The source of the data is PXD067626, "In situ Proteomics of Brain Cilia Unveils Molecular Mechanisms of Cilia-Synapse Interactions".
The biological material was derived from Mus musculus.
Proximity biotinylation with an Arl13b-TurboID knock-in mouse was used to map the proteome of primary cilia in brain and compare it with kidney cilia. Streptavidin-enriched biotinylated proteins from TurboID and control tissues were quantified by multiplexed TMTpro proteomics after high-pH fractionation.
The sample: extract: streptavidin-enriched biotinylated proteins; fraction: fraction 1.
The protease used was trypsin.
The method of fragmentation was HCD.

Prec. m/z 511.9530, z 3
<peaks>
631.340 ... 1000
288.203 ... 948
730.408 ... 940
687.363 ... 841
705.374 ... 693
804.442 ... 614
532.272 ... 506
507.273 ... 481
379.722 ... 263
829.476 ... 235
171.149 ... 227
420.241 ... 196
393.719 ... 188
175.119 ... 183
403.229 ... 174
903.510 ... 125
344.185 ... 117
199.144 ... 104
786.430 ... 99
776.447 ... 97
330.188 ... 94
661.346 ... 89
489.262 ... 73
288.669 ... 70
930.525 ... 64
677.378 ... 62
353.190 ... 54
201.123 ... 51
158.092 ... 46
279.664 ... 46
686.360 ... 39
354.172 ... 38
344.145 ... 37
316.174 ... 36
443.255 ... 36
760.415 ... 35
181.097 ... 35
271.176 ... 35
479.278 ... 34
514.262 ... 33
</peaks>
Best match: [+304.2071]-DSPTVVVEDLR
ID confidence: confident, 99%
PTMs: a TMTpro tag on the N-terminus
Chemical formula: C60[13C]7H113N15[15N]2O23
Monoisotopic mass: 1532.8371 Da
Mass error: +0.1 ppm
Matched intensity: 88%
Cleavages seen: 10 of 10
Protein's organism: Mus musculus
Stretches of unproven order: none
Peak labels: 175.119 [y1], 288.203 [y2], 403.229 [y3], 532.272 [y4], 631.340 [y5], 316.174 [y5++], 730.408 [y6], 829.476 [y7], 930.525 [y8], 420.241 [b1], 507.273 [b2], 705.374 [b4], 804.442 [b5], 903.510 [b6], 158.092 [y1-NH3], 271.176 [y2-NH3], 514.262 [y4-H2O], 489.262 [b2-H2O], 687.363 [b4-H2O], 786.430 [b5-H2O], 479.278 [a2], 677.378 [a4], 776.447 [a5], 171.149 [VV-CO internal], 199.144 [VV internal], 201.123 [TV internal], 344.145 [VED internal]